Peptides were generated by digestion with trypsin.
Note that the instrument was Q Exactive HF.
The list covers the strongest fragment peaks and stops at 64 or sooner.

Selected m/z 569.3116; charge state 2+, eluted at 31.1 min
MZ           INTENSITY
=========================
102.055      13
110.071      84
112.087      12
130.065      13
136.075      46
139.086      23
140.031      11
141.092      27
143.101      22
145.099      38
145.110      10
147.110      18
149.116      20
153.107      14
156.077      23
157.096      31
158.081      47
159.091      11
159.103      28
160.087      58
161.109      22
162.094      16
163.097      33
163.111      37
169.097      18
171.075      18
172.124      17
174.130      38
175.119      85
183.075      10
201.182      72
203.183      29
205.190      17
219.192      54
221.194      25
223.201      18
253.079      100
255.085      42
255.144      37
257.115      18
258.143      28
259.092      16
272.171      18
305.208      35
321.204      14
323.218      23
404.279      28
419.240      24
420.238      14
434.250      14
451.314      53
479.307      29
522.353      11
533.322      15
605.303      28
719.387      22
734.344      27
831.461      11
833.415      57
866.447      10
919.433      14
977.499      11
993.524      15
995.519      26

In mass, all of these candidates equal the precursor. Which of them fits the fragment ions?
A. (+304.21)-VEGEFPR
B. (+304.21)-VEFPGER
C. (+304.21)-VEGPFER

A: (+304.21)-VEGEFPR. A count of matched b and y ions gives 9 for A, 5 for B and 5 for C.

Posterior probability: 95%
Peak assignments: 175.12 = y1, 272.17 = y2, 419.24 = y3, 605.30 = y5, 734.34 = y6, 404.28 = b1, 533.32 = b2, 719.39 = b4, 866.45 = b5, 255.14 = y2-NH3, 102.06 = immonium E, 112.09 = immonium R-NH3